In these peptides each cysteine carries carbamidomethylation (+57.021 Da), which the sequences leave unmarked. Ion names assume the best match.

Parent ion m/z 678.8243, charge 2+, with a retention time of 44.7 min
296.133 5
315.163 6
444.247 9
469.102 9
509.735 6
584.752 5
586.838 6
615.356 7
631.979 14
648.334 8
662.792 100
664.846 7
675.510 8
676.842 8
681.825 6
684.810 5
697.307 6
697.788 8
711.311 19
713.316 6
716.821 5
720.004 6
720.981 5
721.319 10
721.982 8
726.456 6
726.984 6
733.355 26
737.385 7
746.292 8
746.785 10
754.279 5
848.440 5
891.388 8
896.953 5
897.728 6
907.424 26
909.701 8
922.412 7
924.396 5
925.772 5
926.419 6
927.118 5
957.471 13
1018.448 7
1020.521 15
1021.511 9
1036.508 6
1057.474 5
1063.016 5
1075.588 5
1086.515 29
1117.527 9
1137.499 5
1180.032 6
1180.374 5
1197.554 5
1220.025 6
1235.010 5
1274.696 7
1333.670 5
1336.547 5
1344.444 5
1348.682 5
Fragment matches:
- 737.385: y6
- 957.471: y8
- 1086.515: y9
- 1197.554: y10-NH3
Sequence: AAQEGYDTFVQK
Conf.: 0.90
Close rivals: none in contention
Chemical formula: C60H89N15O21; Calculated monoisotopic mass: 1355.6357 Da; Precursor mass error: -1.3 ppm; Explained intensity: 9%; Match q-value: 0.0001; Measured neutral mass: 1355.634 Da; Residues the ladder does not order: A1-Q3, G5-Y6, D7-K12

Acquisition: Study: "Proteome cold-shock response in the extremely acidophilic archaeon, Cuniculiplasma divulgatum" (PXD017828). The sample under study is from Cuniculiplasma divulgatum. Conditions of this sample: strain: S5 (JCM 30642T); material: cells; medium: modified DSMZ medium 88. Protease used: trypsin.